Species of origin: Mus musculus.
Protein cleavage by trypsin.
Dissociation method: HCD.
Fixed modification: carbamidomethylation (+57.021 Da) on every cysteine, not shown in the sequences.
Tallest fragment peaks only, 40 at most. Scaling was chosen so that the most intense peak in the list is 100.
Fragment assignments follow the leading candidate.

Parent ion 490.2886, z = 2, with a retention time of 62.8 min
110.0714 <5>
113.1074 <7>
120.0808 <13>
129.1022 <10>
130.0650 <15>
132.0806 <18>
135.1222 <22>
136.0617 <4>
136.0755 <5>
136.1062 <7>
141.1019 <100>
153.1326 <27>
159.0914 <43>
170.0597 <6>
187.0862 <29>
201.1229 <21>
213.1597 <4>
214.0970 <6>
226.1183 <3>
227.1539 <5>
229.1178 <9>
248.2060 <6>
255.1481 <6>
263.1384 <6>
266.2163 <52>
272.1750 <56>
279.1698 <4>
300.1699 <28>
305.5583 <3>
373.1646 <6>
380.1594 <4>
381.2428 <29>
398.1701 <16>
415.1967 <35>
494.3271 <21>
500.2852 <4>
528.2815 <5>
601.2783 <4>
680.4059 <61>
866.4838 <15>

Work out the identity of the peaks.
680.4059  y_5
272.1750  a_2
266.2163  y_2
159.0914  immonium W
415.1967  internal WLD
381.2428  y_3
300.1699  b_2
153.1326  y_1
135.1222  y_1-H2O
494.3271  y_4
201.1229  internal LD-CO
866.4838  y_6
229.1178  internal LD
136.1062  y_1-NH3
373.1646  internal WW
248.2060  y_2-H2O
528.2815  internal WLDL
601.2783  internal WWLD

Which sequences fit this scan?
#1 LWWLDLK(+6) | high

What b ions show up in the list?
b2.